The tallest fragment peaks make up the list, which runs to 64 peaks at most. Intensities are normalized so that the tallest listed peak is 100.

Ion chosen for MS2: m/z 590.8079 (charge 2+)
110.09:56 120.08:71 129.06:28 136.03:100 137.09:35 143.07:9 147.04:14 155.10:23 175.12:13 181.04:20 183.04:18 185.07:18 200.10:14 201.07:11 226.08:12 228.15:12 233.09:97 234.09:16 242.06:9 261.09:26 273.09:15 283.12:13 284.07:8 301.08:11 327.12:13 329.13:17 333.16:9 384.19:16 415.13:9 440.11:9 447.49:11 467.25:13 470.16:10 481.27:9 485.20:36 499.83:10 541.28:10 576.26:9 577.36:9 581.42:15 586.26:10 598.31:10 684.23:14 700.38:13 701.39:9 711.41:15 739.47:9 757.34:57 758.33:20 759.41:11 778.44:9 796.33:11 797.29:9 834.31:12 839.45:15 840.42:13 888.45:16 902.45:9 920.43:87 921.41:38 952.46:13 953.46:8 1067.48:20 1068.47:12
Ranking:
1. IFYGSQTGTAK[Label:13C(6)15N(2)], firm, 99%
PTMs: a heavy SILAC label on K11; Share of listed intensity explained: 52%; Bonds covered: 9 of 10; Source protein: S-adenosyl-L-methionine-dependent tRNA 4-demethylwyosine synthase TYW1 (TYW1, Q9NV66); Protein positions: 81-91
Fragment ions: 136.03: immonium Y; 233.09: a2+; 920.43: y9+; 120.08: immonium F; 757.34: y8+; 921.41: y9+ iso1; 485.20: y5+; 261.09: b2+; 155.10: y1+; 758.33: y8+ iso1; 1067.48: y10+; 384.19: y4+; 700.38: y7+; 327.12: y3+; 467.25: y5-H2O+; 1068.47: y10+ iso1; 226.08: y2+; 902.45: y9-H2O+; 481.27: b4+

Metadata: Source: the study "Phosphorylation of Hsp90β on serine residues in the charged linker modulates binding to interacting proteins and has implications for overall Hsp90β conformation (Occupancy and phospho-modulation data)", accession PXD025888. The sample is from Homo sapiens. The data come from Orbitrap Fusion. MS2 resolution: low (0.5 m/z tolerance).